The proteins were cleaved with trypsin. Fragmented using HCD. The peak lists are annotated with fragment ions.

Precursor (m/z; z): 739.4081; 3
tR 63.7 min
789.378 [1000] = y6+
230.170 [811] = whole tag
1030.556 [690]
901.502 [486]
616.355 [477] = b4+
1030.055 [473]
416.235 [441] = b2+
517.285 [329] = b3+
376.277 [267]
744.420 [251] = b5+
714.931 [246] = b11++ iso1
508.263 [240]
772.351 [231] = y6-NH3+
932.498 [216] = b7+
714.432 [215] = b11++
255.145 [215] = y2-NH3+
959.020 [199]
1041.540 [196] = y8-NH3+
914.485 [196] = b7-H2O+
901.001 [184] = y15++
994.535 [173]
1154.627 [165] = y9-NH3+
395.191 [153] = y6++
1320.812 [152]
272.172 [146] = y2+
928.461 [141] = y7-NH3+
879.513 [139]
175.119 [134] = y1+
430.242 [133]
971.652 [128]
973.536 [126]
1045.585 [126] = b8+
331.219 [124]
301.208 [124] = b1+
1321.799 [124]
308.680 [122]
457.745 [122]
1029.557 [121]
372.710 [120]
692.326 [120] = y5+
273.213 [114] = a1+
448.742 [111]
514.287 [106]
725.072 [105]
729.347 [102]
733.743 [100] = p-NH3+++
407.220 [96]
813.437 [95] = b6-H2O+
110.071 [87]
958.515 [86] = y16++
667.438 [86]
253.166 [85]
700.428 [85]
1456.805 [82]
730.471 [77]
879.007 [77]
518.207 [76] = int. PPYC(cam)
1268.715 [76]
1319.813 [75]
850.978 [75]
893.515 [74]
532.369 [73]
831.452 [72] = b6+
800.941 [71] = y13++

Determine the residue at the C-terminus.
Arginine, symbol R.

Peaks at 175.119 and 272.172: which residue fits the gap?
The distance between the peaks is 97.053, which fits the residue mass of proline (P), 97.053.

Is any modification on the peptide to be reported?
Yes. On the peptide: a TMT 6/10/11-plex tag on the N-terminus and carbamidomethylation on C15.

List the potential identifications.
(tmt)-ADTVQSTILLRPPYC(cam)PR [0.99]